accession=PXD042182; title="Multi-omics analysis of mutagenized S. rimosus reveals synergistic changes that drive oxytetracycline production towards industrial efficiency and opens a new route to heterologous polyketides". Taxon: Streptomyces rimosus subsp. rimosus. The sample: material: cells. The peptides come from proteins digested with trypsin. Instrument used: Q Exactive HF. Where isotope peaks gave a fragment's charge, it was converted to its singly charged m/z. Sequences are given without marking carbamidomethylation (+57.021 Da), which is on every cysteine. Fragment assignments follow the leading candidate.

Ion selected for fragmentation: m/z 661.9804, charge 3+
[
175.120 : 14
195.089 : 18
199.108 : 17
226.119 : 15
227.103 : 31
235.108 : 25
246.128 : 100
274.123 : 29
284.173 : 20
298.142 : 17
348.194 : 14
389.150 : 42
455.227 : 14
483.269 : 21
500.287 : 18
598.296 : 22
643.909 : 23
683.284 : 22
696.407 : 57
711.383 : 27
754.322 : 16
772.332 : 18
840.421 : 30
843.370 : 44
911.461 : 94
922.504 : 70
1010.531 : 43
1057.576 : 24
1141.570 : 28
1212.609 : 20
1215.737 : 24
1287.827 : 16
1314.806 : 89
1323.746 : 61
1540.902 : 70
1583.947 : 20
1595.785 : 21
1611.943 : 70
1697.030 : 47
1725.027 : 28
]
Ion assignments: 284.173 (y2); 483.269 (y4); 598.296 (y5); 711.383 (y6); 840.421 (y7); 911.461 (y8); 1010.531 (y9); 1141.570 (y10); 1212.609 (y11); 1595.785 (y16); 274.123 (b2); 389.150 (b3); 772.332 (b8); 843.370 (b9); 683.284 (b7-H2O); 754.322 (b8-H2O); 246.128 (a2); 226.119 (internal PGA); 455.227 (internal PGASAA)
Leading candidate: CLDPGASAAMVAEIDQAHK
Certainty: very high
Formula: C82H134N24O29S2; Precursor mass error: +0.2 ppm; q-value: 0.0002; Protein: Chorismate synthase (aroC, A0ABY3ZBI2); Protein positions: 198-216; Measured neutral mass: 1982.919 Da; Order taken from the database: C1-L2, P4-A8, Q16-A17, H18-K19